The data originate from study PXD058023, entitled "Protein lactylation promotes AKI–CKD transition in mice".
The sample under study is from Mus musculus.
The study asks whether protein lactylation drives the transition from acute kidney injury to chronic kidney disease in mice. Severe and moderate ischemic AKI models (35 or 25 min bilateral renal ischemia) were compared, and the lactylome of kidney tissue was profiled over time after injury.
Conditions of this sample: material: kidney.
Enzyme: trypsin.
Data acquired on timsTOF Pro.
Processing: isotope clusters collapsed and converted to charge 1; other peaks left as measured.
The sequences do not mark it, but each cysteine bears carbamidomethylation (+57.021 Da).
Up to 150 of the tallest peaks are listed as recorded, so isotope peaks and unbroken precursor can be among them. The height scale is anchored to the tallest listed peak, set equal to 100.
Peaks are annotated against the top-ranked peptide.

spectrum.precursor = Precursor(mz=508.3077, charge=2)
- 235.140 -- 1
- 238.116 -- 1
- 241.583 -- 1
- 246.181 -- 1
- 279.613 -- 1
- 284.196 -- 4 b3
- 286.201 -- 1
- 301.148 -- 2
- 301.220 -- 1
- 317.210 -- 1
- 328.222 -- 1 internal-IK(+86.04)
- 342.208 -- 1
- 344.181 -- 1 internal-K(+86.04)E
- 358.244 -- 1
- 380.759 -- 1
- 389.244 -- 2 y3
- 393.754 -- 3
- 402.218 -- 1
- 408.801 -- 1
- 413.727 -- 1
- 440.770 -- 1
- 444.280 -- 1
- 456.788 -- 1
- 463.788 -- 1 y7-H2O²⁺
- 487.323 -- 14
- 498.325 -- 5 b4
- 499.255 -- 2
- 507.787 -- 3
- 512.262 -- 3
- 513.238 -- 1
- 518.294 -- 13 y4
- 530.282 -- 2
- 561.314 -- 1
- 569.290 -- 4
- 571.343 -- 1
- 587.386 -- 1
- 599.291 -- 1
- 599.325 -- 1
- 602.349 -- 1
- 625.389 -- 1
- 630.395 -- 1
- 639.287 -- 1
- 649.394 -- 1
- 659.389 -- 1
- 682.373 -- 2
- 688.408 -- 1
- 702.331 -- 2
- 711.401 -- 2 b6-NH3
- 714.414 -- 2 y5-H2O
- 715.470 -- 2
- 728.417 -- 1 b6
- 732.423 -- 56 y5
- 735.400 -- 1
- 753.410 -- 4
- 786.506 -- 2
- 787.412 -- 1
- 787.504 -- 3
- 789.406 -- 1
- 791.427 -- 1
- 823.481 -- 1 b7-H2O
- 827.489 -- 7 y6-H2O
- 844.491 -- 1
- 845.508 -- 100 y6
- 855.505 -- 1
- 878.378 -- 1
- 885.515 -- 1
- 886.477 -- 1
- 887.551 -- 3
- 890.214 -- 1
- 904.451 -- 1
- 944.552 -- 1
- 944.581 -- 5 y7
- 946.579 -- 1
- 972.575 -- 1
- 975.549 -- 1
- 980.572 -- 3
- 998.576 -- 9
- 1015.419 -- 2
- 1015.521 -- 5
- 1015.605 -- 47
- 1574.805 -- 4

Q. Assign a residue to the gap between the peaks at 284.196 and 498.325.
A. A residue mass of 214.132, that of lysine (K) with hydroxyisobutyrylation, matches the observed gap of 214.129.

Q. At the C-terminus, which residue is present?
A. It is arginine (R).

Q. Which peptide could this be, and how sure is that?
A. AVIK(+86.04)ETLR - 90%

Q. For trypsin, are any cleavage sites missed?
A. No, none.